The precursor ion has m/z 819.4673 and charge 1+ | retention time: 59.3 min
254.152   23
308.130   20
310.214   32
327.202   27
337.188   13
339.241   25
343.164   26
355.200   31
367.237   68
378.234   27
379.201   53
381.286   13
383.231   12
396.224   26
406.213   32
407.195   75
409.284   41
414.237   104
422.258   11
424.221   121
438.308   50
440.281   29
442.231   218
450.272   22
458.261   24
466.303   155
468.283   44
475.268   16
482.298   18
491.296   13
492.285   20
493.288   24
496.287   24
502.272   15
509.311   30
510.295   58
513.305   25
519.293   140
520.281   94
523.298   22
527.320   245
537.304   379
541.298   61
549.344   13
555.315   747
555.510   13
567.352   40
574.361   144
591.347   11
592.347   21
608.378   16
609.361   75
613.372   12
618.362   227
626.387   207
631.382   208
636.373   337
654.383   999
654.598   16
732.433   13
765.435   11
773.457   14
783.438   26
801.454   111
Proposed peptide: STGPVLVF
Confidence: 0.99
Elemental formula: C39H62N8O11
Calculated mass: 818.4538 Da
Explained intensity: 70%
Cleavages seen: 7 of 7
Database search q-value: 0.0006
Neutral mass: 818.460 Da
Stretches of unproven order: none
Peaks accounted for: 574.361: y5 | 631.382: y6 | 732.433: y7 | 343.164: b4 | 442.231: b5 | 555.315: b6 | 654.383: b7 | 424.221: b5-H2O | 537.304: b6-H2O | 636.373: b7-H2O | 414.237: a5 | 527.320: a6 | 626.387: a7 | 801.454: precursor-H2O | 254.152: int(GPV) | 310.214: int(PVL) | 355.200: int(TGPV) | 367.237: int(GPVL) | 409.284: int(PVLV)

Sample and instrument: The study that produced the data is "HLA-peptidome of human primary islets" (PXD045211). Sampled organism(s): Homo sapiens. The sample: material: pancreatic islets; clinical group: non-diabetic donor; treatment: none (untreated); extract: HLA class I-bound peptides (W6/32 immunoprecipitation). Keep in mind that nobody digested this sample with a protease before measuring it. Instrument: timsTOF SCP.